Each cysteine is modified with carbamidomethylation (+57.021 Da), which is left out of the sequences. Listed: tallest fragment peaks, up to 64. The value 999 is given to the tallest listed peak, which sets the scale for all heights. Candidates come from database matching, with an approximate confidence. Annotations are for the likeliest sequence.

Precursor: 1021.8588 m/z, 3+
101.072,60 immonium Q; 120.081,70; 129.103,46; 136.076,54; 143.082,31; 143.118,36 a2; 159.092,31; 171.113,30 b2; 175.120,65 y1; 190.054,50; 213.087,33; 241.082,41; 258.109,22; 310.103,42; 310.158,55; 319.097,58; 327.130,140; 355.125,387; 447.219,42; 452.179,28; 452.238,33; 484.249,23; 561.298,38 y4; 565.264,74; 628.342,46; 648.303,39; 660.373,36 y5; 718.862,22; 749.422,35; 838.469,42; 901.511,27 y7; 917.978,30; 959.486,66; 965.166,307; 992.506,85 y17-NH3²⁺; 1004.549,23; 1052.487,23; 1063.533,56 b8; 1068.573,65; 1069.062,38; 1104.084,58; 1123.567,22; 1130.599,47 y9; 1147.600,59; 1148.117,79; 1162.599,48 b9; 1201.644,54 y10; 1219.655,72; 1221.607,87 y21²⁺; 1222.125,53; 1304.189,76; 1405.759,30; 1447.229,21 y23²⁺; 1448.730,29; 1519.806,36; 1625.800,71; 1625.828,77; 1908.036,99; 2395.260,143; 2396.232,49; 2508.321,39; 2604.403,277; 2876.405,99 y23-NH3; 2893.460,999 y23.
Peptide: VAPK(bio)NAQQVMLQAQEATQQLVEKER [0.35]

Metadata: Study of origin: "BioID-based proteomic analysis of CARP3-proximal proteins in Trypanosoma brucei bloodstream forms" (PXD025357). Sample organism: Trypanosoma brucei. The sample: material: cells; time: bloodstream form. Peptides were generated by digestion with trypsin. Tandem mass spectra were obtained on Q Exactive. Fragments with a clear isotope pattern were recalculated as singly charged ions.